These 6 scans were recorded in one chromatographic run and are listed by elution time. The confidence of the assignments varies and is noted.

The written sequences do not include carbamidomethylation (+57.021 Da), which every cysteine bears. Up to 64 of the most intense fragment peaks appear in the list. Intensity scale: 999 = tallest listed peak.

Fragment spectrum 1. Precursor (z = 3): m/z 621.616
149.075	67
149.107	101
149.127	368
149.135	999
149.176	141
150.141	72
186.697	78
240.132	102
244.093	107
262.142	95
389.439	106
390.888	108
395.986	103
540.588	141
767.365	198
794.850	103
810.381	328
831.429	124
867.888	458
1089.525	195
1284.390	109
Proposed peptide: GADSGEEKEEGINREDK - very likely
Monoisotopic mass: 1861.8290 Da
Cleavages seen: 5 of 16
Peaks accounted for:
| m/z | ion |
|---|---|
| 244.093 | b3 |
| 262.142 | y2 |
| 540.588 | y14^3+ |
| 810.381 | y14^2+ |
| 831.429 | y7 |
| 867.888 | y15^2+ |
| 1089.525 | y9 |

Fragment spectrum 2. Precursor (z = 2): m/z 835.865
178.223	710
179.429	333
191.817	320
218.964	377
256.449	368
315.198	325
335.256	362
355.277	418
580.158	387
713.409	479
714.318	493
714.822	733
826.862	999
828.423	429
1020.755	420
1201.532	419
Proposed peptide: ENPEEDEDQRNPAK - very likely
Monoisotopic mass: 1669.7180 Da
Cleavages seen: 5 of 13
Peaks accounted for:
| m/z | ion |
|---|---|
| 315.198 | y3 |
| 713.409 | y6 |
| 714.318 | y12^2+ |
| 714.822 | y12^2+ iso1 |
| 826.862 | parent-18^2+ |
| 828.423 | y7 |
| 1201.532 | y10 |

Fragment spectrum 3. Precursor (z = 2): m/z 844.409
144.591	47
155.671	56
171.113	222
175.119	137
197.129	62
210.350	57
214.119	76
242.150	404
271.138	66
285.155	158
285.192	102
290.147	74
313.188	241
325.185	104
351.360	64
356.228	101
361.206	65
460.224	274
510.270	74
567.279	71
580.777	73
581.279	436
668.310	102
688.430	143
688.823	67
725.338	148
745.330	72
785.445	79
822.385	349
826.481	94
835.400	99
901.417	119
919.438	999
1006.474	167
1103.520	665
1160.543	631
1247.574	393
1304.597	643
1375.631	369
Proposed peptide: VAAAAGSGPSPPGSPGHDR - near certain
Monoisotopic mass: 1686.8074 Da
Cleavages seen: 15 of 18
Peaks accounted for:
| m/z | ion |
|---|---|
| 171.113 | b2 |
| 175.119 | y1 |
| 214.119 | internal-AAA |
| 242.150 | b3 |
| 271.138 | internal-AAAG |
| 285.155 | internal-AAAA |
| 285.192 | a4 |
| 290.147 | y2 |
| 313.188 | b4 |
| 460.224 | y9^2+ |
| 510.270 | b7-18 |
| 580.777 | y12^2+ |
| 581.279 | y5 |
| 668.310 | y6 |
| 725.338 | y7 |
| 822.385 | y8 |
| 835.400 | parent-18^2+ |
| 919.438 | y9 |
| 1006.474 | y10 |
| 1103.520 | y11 |
| 1160.543 | y12 |
| 1247.574 | y13 |
| 1304.597 | y14 |
| 1375.631 | y15 |

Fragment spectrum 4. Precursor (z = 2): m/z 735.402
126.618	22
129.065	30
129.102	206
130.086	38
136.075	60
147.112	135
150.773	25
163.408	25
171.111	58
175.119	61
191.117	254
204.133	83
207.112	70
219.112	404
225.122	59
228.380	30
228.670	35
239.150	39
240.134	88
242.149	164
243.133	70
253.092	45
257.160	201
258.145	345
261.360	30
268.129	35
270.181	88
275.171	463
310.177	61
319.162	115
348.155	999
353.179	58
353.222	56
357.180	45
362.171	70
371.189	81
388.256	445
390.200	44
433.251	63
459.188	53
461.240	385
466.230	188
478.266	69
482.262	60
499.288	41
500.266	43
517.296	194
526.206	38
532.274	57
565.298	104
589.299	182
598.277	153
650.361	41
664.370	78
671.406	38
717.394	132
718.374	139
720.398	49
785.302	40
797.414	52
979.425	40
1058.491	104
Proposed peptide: (pyro)-QKIDPEVAAFLQK - toss-up
Peaks accounted for:
| m/z | ion |
|---|---|
| 129.102 | y1-18 |
| 130.086 | y1-17 |
| 147.112 | y1 |
| 240.134 | b2 |
| 242.149 | internal-VAA |
| 257.160 | y2-18 |
| 258.145 | y2-17 |
| 275.171 | y2 |
| 353.222 | b3 |
| 371.189 | internal-EVAA |
| 388.256 | y3 |
| 565.298 | b5 |

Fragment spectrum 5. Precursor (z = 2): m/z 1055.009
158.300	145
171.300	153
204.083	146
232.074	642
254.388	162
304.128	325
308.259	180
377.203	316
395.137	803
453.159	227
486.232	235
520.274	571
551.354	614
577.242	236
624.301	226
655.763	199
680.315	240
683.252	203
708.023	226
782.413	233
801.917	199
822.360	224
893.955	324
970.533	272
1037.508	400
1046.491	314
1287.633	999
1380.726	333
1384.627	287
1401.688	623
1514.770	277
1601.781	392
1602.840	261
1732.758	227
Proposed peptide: ACYLSINPQKDEALETEK - very likely
Monoisotopic mass: 2108.0096 Da
Cleavages seen: 7 of 17
Peaks accounted for:
| m/z | ion |
|---|---|
| 204.083 | a2 |
| 232.074 | b2 |
| 377.203 | y3 |
| 395.137 | b3 |
| 577.242 | b5-18 |
| 1046.491 | parent-17^2+ |
| 1287.633 | y11 |
| 1401.688 | y12 |
| 1514.770 | y13 |
| 1601.781 | y14 |

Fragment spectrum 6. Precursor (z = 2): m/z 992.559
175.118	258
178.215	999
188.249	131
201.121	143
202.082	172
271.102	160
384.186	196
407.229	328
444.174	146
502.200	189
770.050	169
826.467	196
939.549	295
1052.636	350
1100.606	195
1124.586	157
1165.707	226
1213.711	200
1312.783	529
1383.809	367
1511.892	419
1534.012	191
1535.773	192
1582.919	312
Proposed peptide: NSSLAGAAFLLLCLLHKR - near certain
Monoisotopic mass: 1983.1088 Da
Cleavages seen: 10 of 17
Peaks accounted for:
| m/z | ion |
|---|---|
| 175.118 | y1 |
| 201.121 | internal-SL |
| 202.082 | b2 |
| 271.102 | b3-18 |
| 384.186 | b4-18 |
| 826.467 | y6 |
| 939.549 | y7 |
| 1052.636 | y8 |
| 1165.707 | y9 |
| 1312.783 | y10 |
| 1383.809 | y11 |
| 1511.892 | y13 |
| 1582.919 | y14 |

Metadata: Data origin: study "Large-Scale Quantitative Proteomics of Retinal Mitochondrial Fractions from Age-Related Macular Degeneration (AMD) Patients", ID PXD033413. Organism: Homo sapiens. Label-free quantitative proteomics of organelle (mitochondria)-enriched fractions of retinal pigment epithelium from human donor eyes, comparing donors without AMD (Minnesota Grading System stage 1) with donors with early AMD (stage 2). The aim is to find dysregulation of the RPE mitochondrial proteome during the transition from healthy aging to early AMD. The sample: material: retinal pigment epithelium, organelle-enriched fraction; clinical group: early AMD (Minnesota Grading System stage 2). The proteins had been digested by trypsin. MS instrument: Orbitrap Fusion Lumos.